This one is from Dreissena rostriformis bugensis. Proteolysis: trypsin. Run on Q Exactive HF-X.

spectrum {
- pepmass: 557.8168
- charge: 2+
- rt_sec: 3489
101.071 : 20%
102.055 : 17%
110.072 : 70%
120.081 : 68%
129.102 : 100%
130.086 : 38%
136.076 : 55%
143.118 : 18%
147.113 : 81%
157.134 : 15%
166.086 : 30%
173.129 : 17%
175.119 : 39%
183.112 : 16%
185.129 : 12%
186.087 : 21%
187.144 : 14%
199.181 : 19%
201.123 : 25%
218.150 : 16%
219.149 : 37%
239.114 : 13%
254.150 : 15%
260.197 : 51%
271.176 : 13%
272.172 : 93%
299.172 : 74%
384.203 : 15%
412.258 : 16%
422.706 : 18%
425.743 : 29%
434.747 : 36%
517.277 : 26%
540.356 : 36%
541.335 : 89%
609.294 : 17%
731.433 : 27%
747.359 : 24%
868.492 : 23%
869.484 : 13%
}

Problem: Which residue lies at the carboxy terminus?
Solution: Lysine [K].

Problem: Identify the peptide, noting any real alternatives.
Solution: {"FVHTLQELK": "98%"}

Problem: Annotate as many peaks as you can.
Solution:
101.071,Imm-Q
102.055,Imm-E
110.072,Imm-H
120.081,Imm-F
129.102,y1-H2O
130.086,y1-NH3
147.113,y1
219.149,a2
260.197,y2
384.203,b3
425.743,y7-H2O++
434.747,y7++
731.433,y6
868.492,y7

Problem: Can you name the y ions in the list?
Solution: y1, y2, y6 and y7.

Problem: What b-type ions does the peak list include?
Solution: b3.